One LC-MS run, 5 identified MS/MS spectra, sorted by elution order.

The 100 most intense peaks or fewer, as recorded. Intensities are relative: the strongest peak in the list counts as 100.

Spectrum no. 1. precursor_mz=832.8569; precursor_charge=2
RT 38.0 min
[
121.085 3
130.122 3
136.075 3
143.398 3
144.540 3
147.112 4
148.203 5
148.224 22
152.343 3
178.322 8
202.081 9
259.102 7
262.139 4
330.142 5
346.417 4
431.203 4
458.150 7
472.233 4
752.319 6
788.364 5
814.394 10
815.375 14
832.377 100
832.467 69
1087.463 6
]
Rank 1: NSGAFTTEEAAEYM(ox)K
Match probability: 90%
Fragment matches: 202.081 [b2+]; 259.102 [b3+]; 1087.463 [y9+]; 330.142 [b4+]; 147.112 [y1+]; 136.075 [immonium Y]

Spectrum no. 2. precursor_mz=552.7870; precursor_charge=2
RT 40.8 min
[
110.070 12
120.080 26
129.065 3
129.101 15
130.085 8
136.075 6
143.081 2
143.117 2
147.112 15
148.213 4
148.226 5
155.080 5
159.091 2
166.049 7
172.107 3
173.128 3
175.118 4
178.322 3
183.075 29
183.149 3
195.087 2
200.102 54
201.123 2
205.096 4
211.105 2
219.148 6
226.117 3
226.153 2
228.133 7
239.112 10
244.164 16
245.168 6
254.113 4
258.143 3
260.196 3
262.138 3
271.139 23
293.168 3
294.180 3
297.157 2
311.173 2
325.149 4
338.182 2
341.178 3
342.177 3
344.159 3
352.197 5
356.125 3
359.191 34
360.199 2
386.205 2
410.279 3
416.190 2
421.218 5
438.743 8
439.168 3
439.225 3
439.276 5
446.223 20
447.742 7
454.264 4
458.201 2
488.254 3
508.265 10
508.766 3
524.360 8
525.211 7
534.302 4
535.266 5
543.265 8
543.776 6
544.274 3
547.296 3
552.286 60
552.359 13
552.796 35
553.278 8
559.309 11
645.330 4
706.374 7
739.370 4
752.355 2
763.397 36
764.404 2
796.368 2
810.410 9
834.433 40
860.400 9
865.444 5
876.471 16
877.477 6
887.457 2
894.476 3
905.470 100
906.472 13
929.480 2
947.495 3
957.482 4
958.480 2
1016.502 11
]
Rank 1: AQAAGFLSPDK
Match probability: 99%
Fragment matches: 905.470 [y9+]; 200.102 [b2+]; 834.433 [y8+]; 763.397 [y7+]; 359.191 [y3+]; 183.075 [b2-NH3+]; 120.080 [immonium F]; 271.139 [b3+]; 446.223 [y4+]; 147.112 [y1+]; 129.101 [y1-H2O+]; 906.472 [y9+ isotope]; 1016.502 [y10-NH3+]; 559.309 [y5+]; 508.265 [y10-H2O++]; 130.085 [y1-NH3+]; 706.374 [y6+]; 543.776 [precursor-H2O++]; 325.149 [b4-NH3+]; 254.113 [b3-NH3+]; 205.096 [internal GF]; 342.177 [b4+]; 129.065 [internal AG]; 172.107 [a2+]; 341.178 [y3-H2O+]; 173.128 [internal LS-CO]; 262.138 [y2+]; 544.274 [precursor-H2O++ isotope]; 508.766 [y10-H2O++ isotope]; 360.199 [y3+ isotope]; 143.081 [internal AA]; 201.123 [internal LS]; 764.404 [y7+ isotope]; 887.457 [y9-H2O+]

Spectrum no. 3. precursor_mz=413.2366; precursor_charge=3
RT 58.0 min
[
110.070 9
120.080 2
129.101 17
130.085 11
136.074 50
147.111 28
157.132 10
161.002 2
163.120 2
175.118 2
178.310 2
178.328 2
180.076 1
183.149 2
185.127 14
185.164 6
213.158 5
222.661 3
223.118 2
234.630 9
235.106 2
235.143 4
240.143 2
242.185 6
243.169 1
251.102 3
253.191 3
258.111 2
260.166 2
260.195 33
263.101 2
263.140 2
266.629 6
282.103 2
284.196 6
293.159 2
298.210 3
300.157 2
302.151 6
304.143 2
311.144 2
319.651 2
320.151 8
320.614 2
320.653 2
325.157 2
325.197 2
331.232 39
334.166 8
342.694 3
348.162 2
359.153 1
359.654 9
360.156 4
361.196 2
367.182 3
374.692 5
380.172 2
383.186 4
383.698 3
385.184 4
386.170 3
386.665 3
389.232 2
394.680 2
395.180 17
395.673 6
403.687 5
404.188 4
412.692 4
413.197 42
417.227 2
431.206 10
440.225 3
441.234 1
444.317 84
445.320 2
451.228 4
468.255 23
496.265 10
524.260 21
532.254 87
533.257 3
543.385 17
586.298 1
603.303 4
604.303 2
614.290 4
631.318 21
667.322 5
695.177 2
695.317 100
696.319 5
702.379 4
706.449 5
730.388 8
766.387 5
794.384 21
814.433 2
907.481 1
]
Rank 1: M(ox)RLDYVLALK
Match probability: 99%
Fragment matches: 695.317 [b5+]; 532.254 [b4+]; 444.317 [y4+]; 136.074 [immonium Y]; 331.232 [y3+]; 260.195 [y2+]; 147.111 [y1+]; 468.255 [b4-CH4SO+]; 794.384 [b6+]; 631.318 [b5-CH4SO+]; 543.385 [y5+]; 129.101 [y1-H2O+]; 185.127 [internal LA]; 130.085 [y1-NH3+]; 157.132 [internal LA-CO]; 730.388 [b6-CH4SO+]; 284.196 [internal VLA]; 266.629 [b4++]; 185.164 [internal VL-CO]; 242.185 [y2-H2O+]; 706.449 [y6+]; 667.322 [a5+]; 766.387 [a6+]; 213.158 [internal VL]; 696.319 [b5+ isotope]; 235.143 [internal YV-CO]; 222.661 [y4++]; 298.210 [internal LAL]; 533.257 [b4+ isotope]; 417.227 [b3+]; 445.320 [y4+ isotope]; 389.232 [a3+]; 263.140 [internal YV]; 304.143 [b2+]; 240.143 [b2-CH4SO+]; 348.162 [b5++]; 243.169 [y2-NH3+]

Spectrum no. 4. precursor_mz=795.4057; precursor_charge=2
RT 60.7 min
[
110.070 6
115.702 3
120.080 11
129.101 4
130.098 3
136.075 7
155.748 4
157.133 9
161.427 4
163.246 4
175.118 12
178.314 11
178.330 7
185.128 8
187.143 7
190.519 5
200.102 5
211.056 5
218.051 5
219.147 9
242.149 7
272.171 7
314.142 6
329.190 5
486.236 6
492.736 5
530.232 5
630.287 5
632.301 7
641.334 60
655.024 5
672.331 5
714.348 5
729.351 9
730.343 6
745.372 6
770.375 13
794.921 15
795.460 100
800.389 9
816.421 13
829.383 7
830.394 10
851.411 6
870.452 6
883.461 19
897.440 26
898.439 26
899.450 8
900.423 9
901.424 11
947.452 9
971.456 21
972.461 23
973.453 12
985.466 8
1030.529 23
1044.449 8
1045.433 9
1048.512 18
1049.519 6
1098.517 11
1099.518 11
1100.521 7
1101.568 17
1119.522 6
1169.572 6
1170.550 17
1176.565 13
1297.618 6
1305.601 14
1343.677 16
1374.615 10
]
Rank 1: VFGGQAFLEPGPTNR
Match probability: 99%
Fragment matches: 641.334 [y6+]; 1030.529 [y9+]; 883.461 [y8+]; 1101.568 [y10+]; 1343.677 [y13+]; 770.375 [y7+]; 175.118 [y1+]; 120.080 [immonium F]; 219.147 [a2+]; 314.142 [internal GGQA]; 672.331 [y13++]

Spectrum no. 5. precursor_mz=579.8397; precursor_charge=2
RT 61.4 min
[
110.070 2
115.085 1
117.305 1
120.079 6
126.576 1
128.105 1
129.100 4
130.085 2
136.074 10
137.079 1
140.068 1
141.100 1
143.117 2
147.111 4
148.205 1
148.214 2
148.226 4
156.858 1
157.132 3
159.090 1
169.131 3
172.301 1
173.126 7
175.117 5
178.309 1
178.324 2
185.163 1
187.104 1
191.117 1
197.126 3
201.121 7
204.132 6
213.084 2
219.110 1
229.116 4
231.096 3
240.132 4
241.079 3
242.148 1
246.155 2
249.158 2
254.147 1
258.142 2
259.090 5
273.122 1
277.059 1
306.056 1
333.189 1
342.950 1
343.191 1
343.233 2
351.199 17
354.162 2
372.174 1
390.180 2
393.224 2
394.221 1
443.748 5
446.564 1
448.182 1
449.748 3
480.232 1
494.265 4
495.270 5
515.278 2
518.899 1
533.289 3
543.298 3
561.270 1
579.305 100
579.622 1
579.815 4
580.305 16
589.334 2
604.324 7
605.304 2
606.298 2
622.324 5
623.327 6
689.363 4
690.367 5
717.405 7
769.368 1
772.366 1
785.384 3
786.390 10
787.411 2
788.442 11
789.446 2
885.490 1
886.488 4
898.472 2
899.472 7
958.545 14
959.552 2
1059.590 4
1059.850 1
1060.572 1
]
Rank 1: VTGLALASLADK
Match probability: 99%
Fragment matches: 958.545 [y10+]; 788.442 [y8+]; 173.126 [a2+]; 717.405 [y7+]; 604.324 [y6+]; 201.121 [b2+]; 1059.590 [y11+]; 129.100 [y1-H2O+]; 147.111 [y1+]; 240.132 [b3-H2O+]; 533.289 [y5+]; 789.446 [y8+ isotope]; 130.085 [y1-NH3+]; 515.278 [y5-H2O+]; 258.142 [b3+]; 959.552 [y10+ isotope]; 343.191 [internal TGLA]; 242.148 [internal GLA]

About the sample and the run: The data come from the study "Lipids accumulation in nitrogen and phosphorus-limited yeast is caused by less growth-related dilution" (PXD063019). The study's record names Yarrowia lipolytica and Rhodotorula toruloides. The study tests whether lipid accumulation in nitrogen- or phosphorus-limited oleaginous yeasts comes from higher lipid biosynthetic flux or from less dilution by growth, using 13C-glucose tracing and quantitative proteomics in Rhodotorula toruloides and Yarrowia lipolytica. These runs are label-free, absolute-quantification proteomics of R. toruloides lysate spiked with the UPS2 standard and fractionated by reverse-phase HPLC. Cryomilled cells lysed in SDS, reduced, NEM-alkylated, methanol-chloroform precipitated, UPS2 spiked, LysC/trypsin digested, medium-pH reverse-phase fractionated into 24 fractions; label-free DDA on nLC-1200 with Orbitrap Fusion Lumos, 90-min gradient. Conditions of this sample: strain: IFO0880; material: cells; method: label-free data-dependent acquisition, Orbitrap Fusion Lumos. The protein sample was treated with trypsin for digestion. Fragmentation was done with HCD.